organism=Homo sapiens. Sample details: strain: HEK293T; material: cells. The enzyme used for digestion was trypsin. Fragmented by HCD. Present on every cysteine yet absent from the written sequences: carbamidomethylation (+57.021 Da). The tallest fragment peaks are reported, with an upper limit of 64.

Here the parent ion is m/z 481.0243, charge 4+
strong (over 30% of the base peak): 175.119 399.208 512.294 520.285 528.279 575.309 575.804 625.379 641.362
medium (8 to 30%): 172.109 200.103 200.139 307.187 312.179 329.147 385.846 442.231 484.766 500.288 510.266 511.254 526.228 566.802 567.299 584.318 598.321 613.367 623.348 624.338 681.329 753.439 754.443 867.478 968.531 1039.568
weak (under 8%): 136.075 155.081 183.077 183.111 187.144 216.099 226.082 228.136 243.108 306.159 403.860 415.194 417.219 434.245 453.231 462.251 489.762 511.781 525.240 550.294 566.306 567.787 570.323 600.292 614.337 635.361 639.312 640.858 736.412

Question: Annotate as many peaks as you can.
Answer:
AQ-CO internal 172.109
y1 175.119
b2-NH3 183.111
AQ internal 200.103
b2 200.139
TN internal 216.099
NQ internal 243.108
y2 312.179
AQE internal 329.147
y3 399.208
QATN internal 415.194
y7++ 434.245
AQEL internal 442.231
y8++ 484.766
b5-H2O 510.266
b5-NH3 511.254
y9-NH3++ 511.781
y4 512.294
y9++ 520.285
b5 528.279
y10-H2O++ 575.309
y10++ 584.318
a6 613.367
b6-H2O 623.348
b6-NH3 624.338
y5 625.379
y11++ 640.858
b6 641.362
y6-NH3 736.412
y6 753.439
b7 754.443
y7 867.478
y8 968.531
y9 1039.568

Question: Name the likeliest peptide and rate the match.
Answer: AKAQELIQATNQILSHR
ID confidence: 0.99
Next best: none in contention

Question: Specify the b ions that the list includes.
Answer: b2, b5, b6 and b7.

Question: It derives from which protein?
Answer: Splicing factor, arginine/serine-rich 19 (SCAF1, Q9H7N4), residues 1122 to 1138.

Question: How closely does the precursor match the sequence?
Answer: From the calculated m/z, 481.0208, an error of +7.3 ppm follows.

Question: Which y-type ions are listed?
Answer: y1, y2, y3, y4, y5, y6, y7, y8, y9, y10 and y11.